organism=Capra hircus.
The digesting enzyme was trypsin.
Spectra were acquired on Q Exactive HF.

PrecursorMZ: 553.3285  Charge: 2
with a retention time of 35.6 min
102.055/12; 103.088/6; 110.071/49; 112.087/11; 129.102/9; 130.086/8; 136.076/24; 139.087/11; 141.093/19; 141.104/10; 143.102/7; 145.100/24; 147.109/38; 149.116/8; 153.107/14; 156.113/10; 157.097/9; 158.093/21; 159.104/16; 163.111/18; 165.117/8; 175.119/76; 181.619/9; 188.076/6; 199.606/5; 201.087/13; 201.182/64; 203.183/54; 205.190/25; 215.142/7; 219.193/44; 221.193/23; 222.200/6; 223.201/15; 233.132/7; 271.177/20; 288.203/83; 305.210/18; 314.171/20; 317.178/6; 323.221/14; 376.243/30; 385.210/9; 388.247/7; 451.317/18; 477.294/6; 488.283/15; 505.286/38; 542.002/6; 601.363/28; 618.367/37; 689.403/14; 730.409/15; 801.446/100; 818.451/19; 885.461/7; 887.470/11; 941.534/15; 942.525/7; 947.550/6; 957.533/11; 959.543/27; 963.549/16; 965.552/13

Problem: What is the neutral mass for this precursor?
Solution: Subtract 1.00728 from the m/z and multiply the result by 2: 1104.642 Da.

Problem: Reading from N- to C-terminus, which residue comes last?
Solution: Arginine, written R.

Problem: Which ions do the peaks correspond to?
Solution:
  175.12 y1 +R
  288.20 y2 +L
  488.28 y4 +AE
  601.36 y5 +L
  730.41 y6 +E
  376.24 b1 +[iTRAQ8plex]-A
  505.29 b2 +E
  618.37 b3 +L
  689.40 b4 +A
  818.45 b5 +E
  158.09 y1-NH3
  271.18 y2-NH3
  477.29 a2
  314.17 internal-ELA
  102.06 imm(E)
  112.09 imm(R-NH3)
  305.21 cleaved tag

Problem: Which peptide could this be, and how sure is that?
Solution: {"[iTRAQ8plex]-AELAELR": 0.90, "[iTRAQ8plex]-AEIAELR": 0.10}

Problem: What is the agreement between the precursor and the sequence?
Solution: Error in ppm: -1.9 (calculated m/z 553.3296).

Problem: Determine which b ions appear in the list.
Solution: b1, b2, b3, b4 and b5.

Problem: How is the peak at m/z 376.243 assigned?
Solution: The ion b1 accounts for m/z 376.243: the first residue (A), charge 1+.

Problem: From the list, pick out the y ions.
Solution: y1, y2, y4, y5 and y6.